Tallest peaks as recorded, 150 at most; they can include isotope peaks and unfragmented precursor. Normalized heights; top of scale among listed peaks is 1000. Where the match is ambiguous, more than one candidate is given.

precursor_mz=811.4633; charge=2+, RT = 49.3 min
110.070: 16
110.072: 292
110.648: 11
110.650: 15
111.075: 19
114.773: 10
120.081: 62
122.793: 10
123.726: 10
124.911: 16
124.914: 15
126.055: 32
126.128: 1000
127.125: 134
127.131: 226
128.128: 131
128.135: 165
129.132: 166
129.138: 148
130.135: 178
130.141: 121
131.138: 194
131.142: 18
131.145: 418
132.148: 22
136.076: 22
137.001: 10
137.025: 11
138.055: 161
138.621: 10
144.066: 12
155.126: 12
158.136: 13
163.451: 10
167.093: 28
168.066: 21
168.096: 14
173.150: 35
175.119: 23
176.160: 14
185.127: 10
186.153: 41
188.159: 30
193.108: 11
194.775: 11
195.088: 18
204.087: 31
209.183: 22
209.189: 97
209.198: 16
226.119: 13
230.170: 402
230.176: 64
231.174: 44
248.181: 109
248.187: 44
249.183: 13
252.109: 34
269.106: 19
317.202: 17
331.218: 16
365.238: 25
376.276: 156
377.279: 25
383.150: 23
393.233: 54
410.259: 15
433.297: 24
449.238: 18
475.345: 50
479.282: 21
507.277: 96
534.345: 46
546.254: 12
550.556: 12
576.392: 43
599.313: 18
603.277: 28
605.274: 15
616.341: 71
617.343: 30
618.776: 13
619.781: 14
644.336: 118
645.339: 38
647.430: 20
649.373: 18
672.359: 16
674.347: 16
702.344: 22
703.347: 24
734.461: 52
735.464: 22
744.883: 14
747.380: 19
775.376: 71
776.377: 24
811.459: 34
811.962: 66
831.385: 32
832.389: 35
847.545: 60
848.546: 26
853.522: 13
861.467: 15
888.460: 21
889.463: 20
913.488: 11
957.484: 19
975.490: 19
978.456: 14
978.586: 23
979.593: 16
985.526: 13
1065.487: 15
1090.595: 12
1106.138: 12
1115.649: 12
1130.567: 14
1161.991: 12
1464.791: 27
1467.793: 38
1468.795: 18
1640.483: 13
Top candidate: (tmt)-YNHMLSATVK(tmt) 0.99
Modified residues: a TMT 6/10/11-plex tag on the N-terminus and a TMT 6/10/11-plex tag on K10; Molecular formula: C67[13C]8H122N16[15N]2O19S; Theoretical neutral mass: 1620.9063 Da; Error: +3.5 ppm; Source protein: Condensin complex subunit 1 (NCAPD2, Q15021); Residues: 234-243; Measured neutral mass: 1620.912 Da; Order not shown by the fragments: none
Annotated peaks: 110.072 = immonium H, 111.075 = immonium H+i, 126.128 = reporter, 127.125 = reporter, 127.131 = reporter, 128.128 = reporter, 128.135 = reporter, 129.132 = reporter, 129.138 = reporter, 130.135 = reporter, 130.141 = reporter, 131.138 = reporter, 131.142 = reporter, 131.145 = reporter, 132.148 = reporter+i, 136.076 = immonium Y, 230.170 = intact tag, 231.174 = intact tag+i, 365.238 = a1, 376.276 = y1, 377.279 = y1+i, 383.150 = internal NHM, 393.233 = b1, 475.345 = y2, 479.282 = a2, 507.277 = b2, 576.392 = y3, 616.341 = a3, 617.343 = a3+i, 644.336 = b3, 645.339 = b3+i, 647.430 = y4, 734.461 = y5, 735.464 = y5+i, 747.380 = a4, 775.376 = b4, 776.377 = b4+i, 811.459 = parent(2+), 811.962 = parent(2+)+i, 847.545 = y6, 848.546 = y6+i, 888.460 = b5, 889.463 = b5+i, 957.484 = b6-H2O, 975.490 = b6, 978.586 = y7, 979.593 = y7+i, 1115.649 = y8

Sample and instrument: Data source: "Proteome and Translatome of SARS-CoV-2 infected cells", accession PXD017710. Material from Homo sapiens was analysed. Human cells were infected with SARS-CoV-2 and their proteome and translatome were profiled at 2, 6, 10 and 24 hours after infection. Samples were multiplexed with TMT labelling, with a bridge channel of control sample, and the pooled multiplex was fractionated by high-pH reversed-phase chromatography. Sample details: run type: fraction series; material: cells; fraction: 8. The digestion used trypsin. The instrument in this experiment was Q Exactive HF; ions were fragmented by HCD.